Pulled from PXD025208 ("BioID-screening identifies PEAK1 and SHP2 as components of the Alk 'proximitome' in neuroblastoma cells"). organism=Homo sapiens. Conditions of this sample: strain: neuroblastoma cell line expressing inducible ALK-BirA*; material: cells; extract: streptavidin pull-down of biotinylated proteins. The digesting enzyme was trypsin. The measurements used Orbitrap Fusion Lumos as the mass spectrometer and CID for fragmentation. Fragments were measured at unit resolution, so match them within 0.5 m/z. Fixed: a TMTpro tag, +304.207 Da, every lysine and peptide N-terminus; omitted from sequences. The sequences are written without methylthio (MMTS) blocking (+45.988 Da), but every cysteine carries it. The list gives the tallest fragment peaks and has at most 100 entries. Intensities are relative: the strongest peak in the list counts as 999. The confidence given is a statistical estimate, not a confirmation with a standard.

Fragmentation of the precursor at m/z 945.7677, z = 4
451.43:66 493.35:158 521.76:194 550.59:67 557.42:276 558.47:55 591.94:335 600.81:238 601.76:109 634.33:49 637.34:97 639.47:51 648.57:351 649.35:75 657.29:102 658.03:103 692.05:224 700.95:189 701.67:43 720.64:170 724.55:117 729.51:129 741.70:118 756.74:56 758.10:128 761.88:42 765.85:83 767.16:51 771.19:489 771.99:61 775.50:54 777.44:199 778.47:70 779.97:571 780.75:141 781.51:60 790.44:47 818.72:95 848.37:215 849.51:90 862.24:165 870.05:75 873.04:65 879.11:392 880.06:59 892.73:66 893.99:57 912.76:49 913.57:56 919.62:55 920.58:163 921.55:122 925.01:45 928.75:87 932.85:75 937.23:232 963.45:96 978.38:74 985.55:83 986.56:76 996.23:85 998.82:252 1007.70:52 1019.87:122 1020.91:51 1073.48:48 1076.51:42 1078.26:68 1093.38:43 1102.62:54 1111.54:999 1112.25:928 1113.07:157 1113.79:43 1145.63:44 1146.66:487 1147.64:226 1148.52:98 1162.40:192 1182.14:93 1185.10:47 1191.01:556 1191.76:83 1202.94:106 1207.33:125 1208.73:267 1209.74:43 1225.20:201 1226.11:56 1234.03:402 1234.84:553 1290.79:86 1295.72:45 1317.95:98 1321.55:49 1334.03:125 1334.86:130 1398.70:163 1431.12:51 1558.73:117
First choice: ETLEAHGASISGTPEATTSGKPEPVSSVK (confident)
Calculated monoisotopic mass: 3779.0410 Da; Intensity explained: 53%; Backbone bonds with an ion: 20 of 28; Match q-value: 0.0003; From protein: G protein-regulated inducer of neurite outgrowth 1 (GPRIN1, Q7Z2K8); Taxon: Homo sapiens; Neutral mass: 3779.042 Da
Fragment ions: y16++ 1111.54 | b13++ 779.97 | y18++ 1191.01 | y8 1146.66 | y19++ 1234.03 | b21+++ 879.11 | b3 648.57 | b8++ 557.42 | y14++ 998.82 | b9++ 600.81 | y8 M+1 1147.64 | b5 848.37 | b4 777.44 | b7++ 521.76 | y17++ 1162.40 | b11++ 700.95 | y11++ 862.24 | y23++ 1398.70 | y6 920.58 | b6++ 493.35 | b12++ 729.51 | b25+++ 1019.87 | y6 M+1 921.55 | y16+++ 741.70 | y4 724.55 | b13 1558.73 | b10++ 657.29 | b21++ 1317.95 | y3 637.34 | y10++ 818.72 | b5 M+1 849.51 | b16++ 928.75 | y20++ 1290.79 | b6 985.55 | b4 M+1 778.47 | y1 451.43 | b10-H2O 1295.72